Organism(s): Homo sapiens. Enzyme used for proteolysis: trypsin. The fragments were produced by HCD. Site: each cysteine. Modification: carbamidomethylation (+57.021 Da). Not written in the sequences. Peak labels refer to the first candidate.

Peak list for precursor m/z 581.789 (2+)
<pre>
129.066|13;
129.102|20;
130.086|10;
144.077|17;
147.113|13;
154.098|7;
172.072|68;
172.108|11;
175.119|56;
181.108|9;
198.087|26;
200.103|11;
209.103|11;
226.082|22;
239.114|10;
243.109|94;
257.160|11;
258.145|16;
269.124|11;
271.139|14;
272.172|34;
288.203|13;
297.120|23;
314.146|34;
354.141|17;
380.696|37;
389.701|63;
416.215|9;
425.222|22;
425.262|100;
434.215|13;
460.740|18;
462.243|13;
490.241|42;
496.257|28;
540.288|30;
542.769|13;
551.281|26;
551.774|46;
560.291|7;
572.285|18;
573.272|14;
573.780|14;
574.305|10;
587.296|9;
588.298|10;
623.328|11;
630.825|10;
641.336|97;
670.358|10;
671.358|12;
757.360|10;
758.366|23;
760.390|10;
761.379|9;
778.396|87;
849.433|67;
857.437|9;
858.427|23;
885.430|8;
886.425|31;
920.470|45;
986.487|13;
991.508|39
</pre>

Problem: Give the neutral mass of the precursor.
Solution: That works out to 1161.563 Da: (m/z − 1.00728) × 2.

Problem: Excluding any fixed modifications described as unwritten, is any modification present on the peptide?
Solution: Yes, the peptide is modified: carbamylation on the N-terminus.

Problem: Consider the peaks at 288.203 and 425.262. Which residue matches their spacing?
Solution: Peak-to-peak difference 137.059; matches histidine (H), residue mass 137.059.

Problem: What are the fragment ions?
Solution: 175.119 [y1 +R]; 288.203 [y2 +L]; 425.262 [y3 +H]; 540.288 [y4 +D]; 641.336 [y5 +T]; 778.396 [y6 +H]; 389.701 [y6²⁺]; 849.433 [y7 +A]; 425.222 [y7²⁺]; 920.470 [y8 +A]; 460.740 [y8²⁺]; 991.508 [y9 +A]; 496.257 [y9²⁺]; 172.072 [b1 +[+43.0058]-Q]; 243.109 [b2 +A]; 314.146 [b3 +A]; 623.328 [y5-H2O]; 760.390 [y6-H2O]; 380.696 [y6-H2O²⁺]; 416.215 [y7-H2O²⁺]; 226.082 [b2-NH3]; 297.120 [b3-NH3]; 144.077 [a1]; 573.272 [precursor-NH3²⁺]; 181.108 [int. AH-CO]; 209.103 [int. AH]; 239.114 [int. HT]; 354.141 [int. HTD]

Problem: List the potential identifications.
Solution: [+43.0058]-QAAAHTDHLR
Confidence: confident
Not ruled out: n/a

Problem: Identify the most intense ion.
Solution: What appears at m/z 425.262 is y3, namely the last 3 residues (HLR), charge 1+.

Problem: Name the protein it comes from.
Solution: MICOS complex subunit MIC60 (IMMT, Q16891), residues 486 to 495.